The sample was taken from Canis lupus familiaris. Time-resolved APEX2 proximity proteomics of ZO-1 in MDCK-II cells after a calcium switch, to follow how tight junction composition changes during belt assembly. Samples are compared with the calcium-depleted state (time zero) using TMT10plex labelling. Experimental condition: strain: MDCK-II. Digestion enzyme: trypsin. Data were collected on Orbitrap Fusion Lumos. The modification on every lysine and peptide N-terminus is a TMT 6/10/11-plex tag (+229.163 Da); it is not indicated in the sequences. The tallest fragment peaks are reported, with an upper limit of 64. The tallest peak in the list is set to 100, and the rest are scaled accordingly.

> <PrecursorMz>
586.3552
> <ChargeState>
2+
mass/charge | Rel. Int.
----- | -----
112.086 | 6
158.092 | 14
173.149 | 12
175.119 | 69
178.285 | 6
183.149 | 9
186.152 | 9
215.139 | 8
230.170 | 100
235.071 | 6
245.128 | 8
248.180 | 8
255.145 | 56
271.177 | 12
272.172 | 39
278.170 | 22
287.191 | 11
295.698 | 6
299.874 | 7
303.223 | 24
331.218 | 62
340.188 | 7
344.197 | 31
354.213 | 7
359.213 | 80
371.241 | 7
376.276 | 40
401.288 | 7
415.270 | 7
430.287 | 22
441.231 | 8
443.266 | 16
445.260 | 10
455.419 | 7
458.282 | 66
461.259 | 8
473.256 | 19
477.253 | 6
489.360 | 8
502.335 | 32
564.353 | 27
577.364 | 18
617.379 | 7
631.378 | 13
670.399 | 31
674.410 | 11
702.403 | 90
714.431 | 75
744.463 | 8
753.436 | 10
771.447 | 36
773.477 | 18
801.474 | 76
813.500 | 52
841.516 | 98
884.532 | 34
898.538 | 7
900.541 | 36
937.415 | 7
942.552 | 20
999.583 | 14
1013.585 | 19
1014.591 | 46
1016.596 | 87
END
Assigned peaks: 175.12 (y1) | 272.17 (y2) | 371.24 (y3) | 617.38 (y5) | 714.43 (y6) | 813.50 (y7) | 359.21 (b1) | 458.28 (b2) | 702.40 (b4) | 801.47 (b5) | 900.54 (b6) | 158.09 (y1-NH3) | 255.15 (y2-NH3) | 354.21 (y3-NH3) | 331.22 (a1) | 430.29 (a2) | 674.41 (a4) | 773.48 (a5) | 245.13 (internal PF) | 344.20 (internal VPF) | 443.27 (internal VPFV) | 112.09 (imm R-NH3) | 230.17 (cleaved tag)
Best match: EVPFVVPR
Estimated confidence: very strong, 99%
Not ruled out: -
Modified residues: only the fixed ones | Elemental formula: C53[13C]4H91N12[15N]O13 | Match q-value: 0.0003 | Taxon: Canis lupus | Observed mass: 1170.696 Da